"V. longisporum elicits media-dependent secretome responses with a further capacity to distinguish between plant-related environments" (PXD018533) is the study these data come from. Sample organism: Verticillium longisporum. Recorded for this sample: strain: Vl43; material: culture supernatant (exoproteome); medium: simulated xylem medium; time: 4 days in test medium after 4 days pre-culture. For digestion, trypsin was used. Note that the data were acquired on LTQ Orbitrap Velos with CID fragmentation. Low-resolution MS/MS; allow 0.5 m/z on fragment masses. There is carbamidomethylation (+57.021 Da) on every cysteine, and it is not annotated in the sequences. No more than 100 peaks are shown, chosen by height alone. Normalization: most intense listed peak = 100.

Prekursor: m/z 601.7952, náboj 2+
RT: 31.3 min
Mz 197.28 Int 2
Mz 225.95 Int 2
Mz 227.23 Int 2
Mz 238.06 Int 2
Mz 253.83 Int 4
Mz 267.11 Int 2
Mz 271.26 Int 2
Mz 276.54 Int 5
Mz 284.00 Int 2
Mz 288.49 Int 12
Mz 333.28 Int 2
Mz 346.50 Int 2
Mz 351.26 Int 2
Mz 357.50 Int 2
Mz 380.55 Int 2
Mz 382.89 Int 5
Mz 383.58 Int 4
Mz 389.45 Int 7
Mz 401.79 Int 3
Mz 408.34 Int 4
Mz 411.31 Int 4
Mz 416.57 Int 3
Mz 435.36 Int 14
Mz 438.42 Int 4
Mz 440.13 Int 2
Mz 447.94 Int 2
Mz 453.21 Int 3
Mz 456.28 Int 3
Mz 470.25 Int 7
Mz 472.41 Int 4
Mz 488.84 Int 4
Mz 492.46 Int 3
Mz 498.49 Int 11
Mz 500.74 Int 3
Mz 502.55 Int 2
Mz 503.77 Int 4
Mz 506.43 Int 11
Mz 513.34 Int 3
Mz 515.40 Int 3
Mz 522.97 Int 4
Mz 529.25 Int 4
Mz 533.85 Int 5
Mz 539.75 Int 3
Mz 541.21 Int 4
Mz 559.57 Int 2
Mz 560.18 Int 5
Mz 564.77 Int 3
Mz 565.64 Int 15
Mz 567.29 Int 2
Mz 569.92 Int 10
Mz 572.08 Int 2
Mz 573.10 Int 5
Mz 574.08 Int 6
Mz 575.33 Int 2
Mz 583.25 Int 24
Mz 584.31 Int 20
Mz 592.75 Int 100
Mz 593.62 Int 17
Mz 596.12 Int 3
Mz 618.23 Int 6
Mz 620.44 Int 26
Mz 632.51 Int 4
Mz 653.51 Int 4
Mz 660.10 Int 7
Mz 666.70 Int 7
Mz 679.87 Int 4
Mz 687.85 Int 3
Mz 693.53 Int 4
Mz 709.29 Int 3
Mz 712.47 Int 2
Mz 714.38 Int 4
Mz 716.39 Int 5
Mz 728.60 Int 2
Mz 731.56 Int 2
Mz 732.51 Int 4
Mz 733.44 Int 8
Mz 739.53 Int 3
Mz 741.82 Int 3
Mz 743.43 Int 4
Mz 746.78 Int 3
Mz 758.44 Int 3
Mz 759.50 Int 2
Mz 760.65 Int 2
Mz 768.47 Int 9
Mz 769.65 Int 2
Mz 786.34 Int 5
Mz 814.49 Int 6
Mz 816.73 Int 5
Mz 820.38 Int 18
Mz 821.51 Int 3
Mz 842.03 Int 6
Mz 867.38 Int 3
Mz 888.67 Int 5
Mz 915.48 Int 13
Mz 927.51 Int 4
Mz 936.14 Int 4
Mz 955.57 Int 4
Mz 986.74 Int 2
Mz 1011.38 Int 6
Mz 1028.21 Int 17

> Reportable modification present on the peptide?
Yes (cyclisation to pyroglutamate on the N-terminus and oxidation on M9).

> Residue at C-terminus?
R, arginine.

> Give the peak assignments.
y3 = 435.36; y4 = 506.43; y5 = 620.44; y6 = 733.44; y7 = 820.38; b5 = 470.25; b6 = 583.25; b8 = 768.47; b9 = 915.48; y2-NH3 = 271.26; b5-NH3 = 453.21; precursor-H2O++ = 592.75; b8 isotope = 769.65; y7 isotope = 821.51

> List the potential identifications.
(pyro)-QAAESLNAM(ox)IR (prob. 99%)